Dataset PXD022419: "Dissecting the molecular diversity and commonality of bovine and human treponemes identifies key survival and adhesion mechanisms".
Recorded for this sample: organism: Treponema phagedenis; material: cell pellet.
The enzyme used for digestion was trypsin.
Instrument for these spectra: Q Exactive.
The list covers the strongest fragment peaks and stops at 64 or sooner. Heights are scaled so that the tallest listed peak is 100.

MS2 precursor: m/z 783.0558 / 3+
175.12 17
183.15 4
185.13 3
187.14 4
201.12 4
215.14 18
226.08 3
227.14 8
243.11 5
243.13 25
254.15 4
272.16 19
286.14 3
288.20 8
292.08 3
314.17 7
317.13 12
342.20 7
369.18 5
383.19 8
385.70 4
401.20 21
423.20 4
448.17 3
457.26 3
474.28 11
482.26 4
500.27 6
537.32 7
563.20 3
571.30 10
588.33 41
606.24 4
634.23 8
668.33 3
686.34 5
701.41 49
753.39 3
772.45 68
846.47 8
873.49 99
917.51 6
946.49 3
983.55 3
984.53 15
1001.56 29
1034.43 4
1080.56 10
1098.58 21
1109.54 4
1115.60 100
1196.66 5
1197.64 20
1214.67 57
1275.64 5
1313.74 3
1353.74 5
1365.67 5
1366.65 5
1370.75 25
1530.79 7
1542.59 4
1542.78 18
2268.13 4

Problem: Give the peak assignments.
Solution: 175.12 y1; 185.13 int(AL); 215.14 int(LE-28); 243.11 int(NQ); 243.13 int(LE); 254.15 b3-18; 272.16 b3; 286.14 int(VAD); 288.20 y2; 292.08 int(MC(cam)); 314.17 int(ALE); 317.13 int(C(cam)GV); 342.20 int(LEV); 383.19 b4-18; 401.20 b4; 448.17 int(MC(cam)GV); 457.26 y3-17; 474.28 y3; 482.26 b5-18; 500.27 b5; 588.33 y4; 668.33 b7-18; 686.34 b7; 701.41 y5; 772.45 y6; 873.49 y7; 983.55 y8-18; 984.53 y8-17; 1001.56 y8; 1034.43 b10; 1098.58 y9-17; 1115.60 y9; 1196.66 y10-18; 1197.64 y10-17; 1214.67 y10; 1313.74 y11; 1370.75 y12; 1530.79 y13

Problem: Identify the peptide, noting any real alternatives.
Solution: SALEVADMC(cam)GVVNQTAINWIR - 99%

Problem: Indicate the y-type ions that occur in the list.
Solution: y1, y2, y3, y4, y5, y6, y7, y8, y9, y10, y11, y12 and y13.